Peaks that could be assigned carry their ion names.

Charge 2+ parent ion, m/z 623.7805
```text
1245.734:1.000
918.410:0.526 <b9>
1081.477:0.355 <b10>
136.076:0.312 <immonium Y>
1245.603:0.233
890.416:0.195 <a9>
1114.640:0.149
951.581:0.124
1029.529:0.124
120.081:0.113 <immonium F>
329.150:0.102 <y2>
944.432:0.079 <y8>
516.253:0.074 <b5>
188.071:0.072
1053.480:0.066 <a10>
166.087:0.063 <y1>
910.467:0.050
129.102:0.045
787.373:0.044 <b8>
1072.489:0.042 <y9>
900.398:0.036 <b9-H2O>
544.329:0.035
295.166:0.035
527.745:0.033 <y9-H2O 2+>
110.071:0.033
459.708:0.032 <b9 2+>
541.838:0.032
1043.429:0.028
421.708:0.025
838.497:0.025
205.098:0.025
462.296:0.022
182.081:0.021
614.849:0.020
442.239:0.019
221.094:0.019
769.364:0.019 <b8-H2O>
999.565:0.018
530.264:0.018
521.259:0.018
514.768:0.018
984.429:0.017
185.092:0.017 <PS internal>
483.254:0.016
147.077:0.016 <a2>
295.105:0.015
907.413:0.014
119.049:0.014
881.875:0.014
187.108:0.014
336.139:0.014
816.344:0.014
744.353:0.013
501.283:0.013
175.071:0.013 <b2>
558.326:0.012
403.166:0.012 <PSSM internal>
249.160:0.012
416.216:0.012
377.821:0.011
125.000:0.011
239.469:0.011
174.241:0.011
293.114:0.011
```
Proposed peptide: SSQGRPSSMYF
Chance of being right: 99%
Molecular formula: C53H79N15O18S
Theoretical neutral mass: 1245.5448 Da
Error: +1.3 ppm
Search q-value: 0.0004
Protein: Regulator of nonsense transcripts 1 (UPF1, Q92900)
Species: Homo sapiens
Order not shown by the fragments: G4-R5, P6-S8

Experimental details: Material from Homo sapiens was analysed. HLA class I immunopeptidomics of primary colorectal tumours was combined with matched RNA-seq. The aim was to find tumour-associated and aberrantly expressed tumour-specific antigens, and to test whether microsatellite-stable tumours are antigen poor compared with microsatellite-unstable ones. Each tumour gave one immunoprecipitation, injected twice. Recorded for this sample: material: primary tumor tissue (colon); clinical group: colorectal adenocarcinoma; extract: HLA class I peptides (W6/32 immunoprecipitation). Sample preparation did not include digestion with a protease. Instrument used: Orbitrap Ascend.